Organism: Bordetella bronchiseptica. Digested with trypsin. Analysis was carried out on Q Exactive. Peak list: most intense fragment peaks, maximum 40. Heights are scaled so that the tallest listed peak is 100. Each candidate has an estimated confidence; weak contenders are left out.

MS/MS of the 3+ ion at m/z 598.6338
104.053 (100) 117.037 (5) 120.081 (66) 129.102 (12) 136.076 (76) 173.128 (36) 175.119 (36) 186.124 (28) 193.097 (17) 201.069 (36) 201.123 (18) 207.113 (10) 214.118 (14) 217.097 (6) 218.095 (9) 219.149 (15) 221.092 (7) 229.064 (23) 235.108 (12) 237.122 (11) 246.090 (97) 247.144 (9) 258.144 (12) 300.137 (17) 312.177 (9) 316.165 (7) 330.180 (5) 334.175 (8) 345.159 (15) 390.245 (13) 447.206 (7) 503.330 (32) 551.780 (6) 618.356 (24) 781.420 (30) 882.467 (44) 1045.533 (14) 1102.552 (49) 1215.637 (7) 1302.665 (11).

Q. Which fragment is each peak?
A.
m/z 175.119: y1
m/z 390.245: y3
m/z 503.330: y4
m/z 618.356: y5
m/z 781.420: y6
m/z 882.467: y7
m/z 1045.533: y8
m/z 1102.552: y9
m/z 551.780: y9++
m/z 1215.637: y10
m/z 1302.665: y11
m/z 246.090: b2
m/z 345.159: b3
m/z 229.064: b2-NH3
m/z 218.095: a2
m/z 173.128: SL-CO internal
m/z 186.124: NV-CO internal
m/z 193.097: GY-CO internal
m/z 201.123: SL internal
m/z 207.113: FS-CO internal
m/z 214.118: NV internal
m/z 217.097: FS-H2O internal
m/z 219.149: VF-CO internal
m/z 221.092: GY internal
m/z 235.108: FS internal
m/z 247.144: VF internal
m/z 258.144: SLG internal
m/z 316.165: VFS-H2O internal
m/z 334.175: VFS internal
m/z 104.053: immonium M
m/z 120.081: immonium F
m/z 136.076: immonium Y

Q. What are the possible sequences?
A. MNVFSLGYTYDLSKR
How sure: 0.99

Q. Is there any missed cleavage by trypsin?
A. Missed cleavage count: 1; located after K14.

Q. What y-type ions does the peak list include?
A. y1, y3, y4, y5, y6, y7, y8, y9, y10 and y11.